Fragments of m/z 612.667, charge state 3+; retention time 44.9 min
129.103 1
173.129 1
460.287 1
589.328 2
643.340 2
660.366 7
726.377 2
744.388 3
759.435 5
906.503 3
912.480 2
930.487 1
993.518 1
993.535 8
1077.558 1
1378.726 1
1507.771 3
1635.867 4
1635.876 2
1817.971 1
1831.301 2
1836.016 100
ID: SLKEGQTVSFVAEKGQK
Match probability: 0.99
Chemical formula: C80H134N22O27 | Share of listed intensity explained: 31% | Bond coverage: 11 of 16 | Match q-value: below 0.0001 | Neutral mass: 1834.979 Da | Residues the ladder does not order: S1-L2, G5-Q6, K14-K17
Peak assignments: 129.103 = y1-H2O, 173.129 = a2, 460.287 = y4, 589.328 = y5, 643.340 = b6, 660.366 = y6, 726.377 = b7-H2O, 744.388 = b7, 759.435 = y7, 906.503 = y8, 912.480 = b9-H2O, 930.487 = b9, 993.535 = y9, 1077.558 = b10, 1378.726 = y13, 1507.771 = y14, 1635.867 = y15

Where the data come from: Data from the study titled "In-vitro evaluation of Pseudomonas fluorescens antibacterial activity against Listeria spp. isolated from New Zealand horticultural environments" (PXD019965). The sample was sourced from Pseudomonas fluorescens. Experimental condition: material: cells; medium: BHI broth; time: 24 h growth; extract: whole-cell lysate, tryptic digest. Protease used: trypsin. Note that the instrument was TripleTOF 6600.